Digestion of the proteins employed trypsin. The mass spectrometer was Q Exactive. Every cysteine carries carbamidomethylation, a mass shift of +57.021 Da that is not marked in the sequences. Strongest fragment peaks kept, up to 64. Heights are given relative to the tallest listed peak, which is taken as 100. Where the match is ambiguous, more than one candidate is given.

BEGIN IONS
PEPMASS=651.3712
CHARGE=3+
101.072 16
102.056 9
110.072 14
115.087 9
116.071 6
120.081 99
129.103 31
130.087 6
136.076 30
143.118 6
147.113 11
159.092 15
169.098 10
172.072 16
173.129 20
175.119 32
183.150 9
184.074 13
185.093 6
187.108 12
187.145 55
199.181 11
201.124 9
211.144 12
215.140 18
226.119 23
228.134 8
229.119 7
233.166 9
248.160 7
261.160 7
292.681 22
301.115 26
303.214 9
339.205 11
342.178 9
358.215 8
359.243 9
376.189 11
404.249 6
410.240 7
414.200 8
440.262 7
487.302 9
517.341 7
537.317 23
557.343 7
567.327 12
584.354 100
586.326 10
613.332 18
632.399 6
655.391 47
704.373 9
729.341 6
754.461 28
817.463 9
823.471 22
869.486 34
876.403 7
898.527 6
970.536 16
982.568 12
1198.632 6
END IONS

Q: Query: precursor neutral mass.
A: 1951.092 Da, i.e. (m/z − 1.00728) × 3.

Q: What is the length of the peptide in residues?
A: The peptide is 18 residues long.

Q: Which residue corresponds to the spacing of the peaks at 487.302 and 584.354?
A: Gap 97.052: proline (P), residue mass 97.053.

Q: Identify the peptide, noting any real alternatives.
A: NGELKAPLFLDVAPQLAR [almost certain, 99%]

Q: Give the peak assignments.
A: Imm-Q at 101.072; Imm-E at 102.056; Imm-F at 120.081; int. AP at 169.098; b2 at 172.072; y1 at 175.119; int. PL-CO at 183.150; int. LD-CO at 201.124; int. PL at 211.144; int. PQ at 226.119; int. LD at 229.119; int. LF-CO at 233.166; int. LF at 261.160; y5^2+ at 292.681; b3 at 301.115; int. PQL at 339.205; int. PLF at 358.215; y3 at 359.243; int. FLD at 376.189; int. APQL at 410.240; b4 at 414.200; y4 at 487.302; y5-NH3 at 567.327; y5 at 584.354; int. PLFLD at 586.326; b6 at 613.332; y6 at 655.391; y7 at 754.461; b8 at 823.471; y8 at 869.486; b9 at 970.536; y9 at 982.568

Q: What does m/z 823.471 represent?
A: The signal at m/z 823.471 is annotated b8: the first 8 residues (NGELKAPL), charge 1+.

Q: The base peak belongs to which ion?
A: That's y5 at m/z 584.354, in other words the last 5 residues (PQLAR), charge 1+.

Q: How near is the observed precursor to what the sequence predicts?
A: Calc. m/z 651.3703, error +1.4 ppm.